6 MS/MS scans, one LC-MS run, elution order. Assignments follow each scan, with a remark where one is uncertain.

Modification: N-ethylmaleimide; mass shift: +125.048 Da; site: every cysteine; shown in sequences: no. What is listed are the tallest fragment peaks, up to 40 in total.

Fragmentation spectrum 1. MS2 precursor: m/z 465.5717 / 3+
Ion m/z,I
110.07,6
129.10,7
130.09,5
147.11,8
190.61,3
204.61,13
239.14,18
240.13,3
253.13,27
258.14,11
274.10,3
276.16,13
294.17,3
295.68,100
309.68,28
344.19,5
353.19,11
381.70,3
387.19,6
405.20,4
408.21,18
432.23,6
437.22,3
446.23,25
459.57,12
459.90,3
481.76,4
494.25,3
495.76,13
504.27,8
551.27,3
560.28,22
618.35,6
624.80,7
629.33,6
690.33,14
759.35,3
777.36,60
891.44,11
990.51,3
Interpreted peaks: 110.07 = imm. H, 129.10 = y1-H2O, 130.09 = y1-NH3, 147.11 = y1, 204.61 = b3^2, 253.13 = b4^2, 258.14 = y2-H2O, 274.10 = int. SGE, 276.16 = y2, 294.17 = b2, 309.68 = b5^2, 344.19 = b6-H2O^2, 353.19 = b6^2, 381.70 = b7^2, 387.19 = y3-H2O, 405.20 = y3, 408.21 = b3, 437.22 = b8-H2O^2, 446.23 = b8^2, 459.57 = p-H2O^3, 459.90 = p-NH3^3, 494.25 = y9^2, 495.76 = b9^2, 504.27 = y4, 551.27 = y10^2, 560.28 = b10^2, 618.35 = b5, 624.80 = b11^2, 629.33 = y11^2, 690.33 = y6, 759.35 = y7-H2O, 777.36 = y7, 891.44 = b8, 990.51 = b9
ID: HRNPLSGEVEEK
P(correct): 99%
Mods: none
Error: -1.2 ppm
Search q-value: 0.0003
Precursor neutral mass: 1393.693 Da

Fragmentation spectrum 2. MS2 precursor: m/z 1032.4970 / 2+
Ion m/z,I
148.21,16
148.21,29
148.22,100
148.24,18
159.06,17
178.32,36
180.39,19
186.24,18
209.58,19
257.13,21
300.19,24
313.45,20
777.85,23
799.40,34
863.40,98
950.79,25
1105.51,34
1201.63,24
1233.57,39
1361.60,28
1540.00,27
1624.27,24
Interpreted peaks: 300.19 = b3, 863.40 = y9, 1105.51 = y11, 1233.57 = y12, 1361.60 = y13
ID: SLVFQQQQNQPSSAAM[+15.9949]GAR
P(correct): 90%
Mods: oxidation on M16
Error: -2.9 ppm
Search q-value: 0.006
Precursor neutral mass: 2062.979 Da

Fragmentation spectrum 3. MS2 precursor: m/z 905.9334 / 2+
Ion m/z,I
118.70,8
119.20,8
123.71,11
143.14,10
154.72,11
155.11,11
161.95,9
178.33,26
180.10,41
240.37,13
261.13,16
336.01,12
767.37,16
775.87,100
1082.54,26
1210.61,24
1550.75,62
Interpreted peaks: 261.13 = b2, 767.37 = y14-NH3^2, 775.87 = y14^2, 1082.54 = y10, 1210.61 = y11, 1550.75 = y14
ID: IM[+15.9949]PNEQGYVTTSIEGR
P(correct): 60%
Precursor neutral mass: 1809.852 Da

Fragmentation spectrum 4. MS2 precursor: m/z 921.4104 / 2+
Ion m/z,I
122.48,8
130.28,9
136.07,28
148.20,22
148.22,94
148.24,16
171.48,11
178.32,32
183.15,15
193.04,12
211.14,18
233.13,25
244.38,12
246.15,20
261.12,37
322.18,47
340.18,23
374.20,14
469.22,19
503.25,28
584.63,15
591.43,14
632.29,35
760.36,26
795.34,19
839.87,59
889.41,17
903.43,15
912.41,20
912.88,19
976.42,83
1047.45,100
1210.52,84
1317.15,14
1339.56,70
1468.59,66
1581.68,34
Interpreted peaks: 136.07 = imm. Y, 183.15 = int. PL-CO, 211.14 = int. PL, 233.13 = a2, 246.15 = y2, 261.12 = b2, 340.18 = int. PLE, 374.20 = b3, 469.22 = int. PLEE, 503.25 = b4, 632.29 = b5, 760.36 = y7, 795.34 = b6, 839.87 = y15^2, 889.41 = y8, 912.41 = p-H2O^2, 912.88 = p-NH3^2, 976.42 = y9, 1047.45 = y10, 1210.52 = y11, 1339.56 = y12, 1468.59 = y13, 1581.68 = y14
ID: YPLEEYASENAEAEAR
P(correct): 99%
Mods: none
Error: -2.9 ppm
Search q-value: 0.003
Precursor neutral mass: 1840.806 Da

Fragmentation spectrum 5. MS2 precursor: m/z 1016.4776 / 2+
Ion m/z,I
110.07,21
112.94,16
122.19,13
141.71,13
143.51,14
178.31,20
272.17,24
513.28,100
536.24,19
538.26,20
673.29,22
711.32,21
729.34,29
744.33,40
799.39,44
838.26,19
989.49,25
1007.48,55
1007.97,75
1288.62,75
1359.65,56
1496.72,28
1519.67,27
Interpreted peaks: 110.07 = imm. H, 272.17 = y2, 513.28 = y5, 536.24 = b5, 673.29 = b6, 729.34 = y7, 744.33 = b7, 799.39 = y16^2, 989.49 = y9, 1007.48 = p-H2O^2, 1007.97 = p-NH3^2, 1288.62 = y13, 1359.65 = y14, 1496.72 = y15, 1519.67 = b15
ID: [+42.0106]-ASYATHANGGAFISEPGSPR
P(correct): 90%
Mods: acetylation on the N-terminus
Error: -2.0 ppm
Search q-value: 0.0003
Precursor neutral mass: 2030.941 Da

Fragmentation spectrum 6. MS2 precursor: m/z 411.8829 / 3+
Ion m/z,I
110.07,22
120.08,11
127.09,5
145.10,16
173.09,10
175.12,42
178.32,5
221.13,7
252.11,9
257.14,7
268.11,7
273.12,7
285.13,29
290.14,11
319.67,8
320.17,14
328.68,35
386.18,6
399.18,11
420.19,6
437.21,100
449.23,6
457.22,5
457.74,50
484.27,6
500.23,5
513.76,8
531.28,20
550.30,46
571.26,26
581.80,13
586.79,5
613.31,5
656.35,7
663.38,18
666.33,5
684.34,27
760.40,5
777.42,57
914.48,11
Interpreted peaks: 110.07 = imm. H, 120.08 = imm. F, 145.10 = a2, 173.09 = b2, 175.12 = y1, 252.11 = int. HN, 257.14 = int. FH-CO, 273.12 = y2-NH3, 285.13 = int. FH, 290.14 = y2, 386.18 = int. TFH, 399.18 = int. FHN, 420.19 = y3-NH3, 437.21 = y3, 449.23 = y7-NH3^2, 457.22 = b4, 457.74 = y7^2, 500.23 = int. TFHN, 531.28 = y8^2, 550.30 = y4, 571.26 = b5, 581.80 = y9^2, 656.35 = a6, 663.38 = y5, 666.33 = b6-H2O, 684.34 = b6, 760.40 = y6-NH3, 777.42 = y6, 914.48 = y7
ID: ATFHNILFDR
P(correct): 99%
Mods: none
Error: -2.7 ppm
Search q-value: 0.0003
Precursor neutral mass: 1232.627 Da

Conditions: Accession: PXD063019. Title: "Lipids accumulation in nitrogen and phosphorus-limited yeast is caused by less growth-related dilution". The study's record names Yarrowia lipolytica and Rhodotorula toruloides. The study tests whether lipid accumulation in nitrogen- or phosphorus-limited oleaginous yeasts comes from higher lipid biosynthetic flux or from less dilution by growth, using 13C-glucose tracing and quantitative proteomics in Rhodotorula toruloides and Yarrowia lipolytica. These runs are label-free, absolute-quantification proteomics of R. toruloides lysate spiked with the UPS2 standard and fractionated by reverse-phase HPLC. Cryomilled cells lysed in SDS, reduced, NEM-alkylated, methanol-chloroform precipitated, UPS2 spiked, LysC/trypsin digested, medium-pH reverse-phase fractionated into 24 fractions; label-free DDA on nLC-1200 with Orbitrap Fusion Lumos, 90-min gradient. Conditions of this sample: strain: IFO0880; material: cells; method: label-free data-dependent acquisition, Orbitrap Fusion Lumos. Enzyme used for proteolysis: trypsin. Peptide fragmentation: HCD.